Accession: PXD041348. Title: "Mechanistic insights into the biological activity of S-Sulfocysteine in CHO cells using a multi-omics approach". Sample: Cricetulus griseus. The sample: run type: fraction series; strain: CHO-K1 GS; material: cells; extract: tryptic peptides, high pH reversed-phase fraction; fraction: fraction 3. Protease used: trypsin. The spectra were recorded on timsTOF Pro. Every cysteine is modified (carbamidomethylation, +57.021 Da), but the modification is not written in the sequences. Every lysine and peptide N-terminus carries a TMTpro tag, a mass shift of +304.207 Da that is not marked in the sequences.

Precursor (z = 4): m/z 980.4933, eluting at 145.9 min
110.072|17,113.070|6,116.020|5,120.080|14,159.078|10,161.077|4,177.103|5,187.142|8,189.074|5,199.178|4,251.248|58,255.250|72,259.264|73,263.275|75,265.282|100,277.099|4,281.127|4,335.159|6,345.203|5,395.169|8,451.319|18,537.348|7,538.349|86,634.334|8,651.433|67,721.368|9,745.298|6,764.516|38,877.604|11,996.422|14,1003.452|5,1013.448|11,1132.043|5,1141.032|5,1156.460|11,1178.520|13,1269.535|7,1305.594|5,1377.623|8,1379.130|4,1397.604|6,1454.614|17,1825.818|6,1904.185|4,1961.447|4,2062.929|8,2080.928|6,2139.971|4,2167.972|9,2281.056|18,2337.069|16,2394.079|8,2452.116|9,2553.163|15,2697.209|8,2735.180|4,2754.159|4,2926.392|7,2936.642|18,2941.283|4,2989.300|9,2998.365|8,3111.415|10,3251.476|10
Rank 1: not identified
Observed mass: 3917.944 Da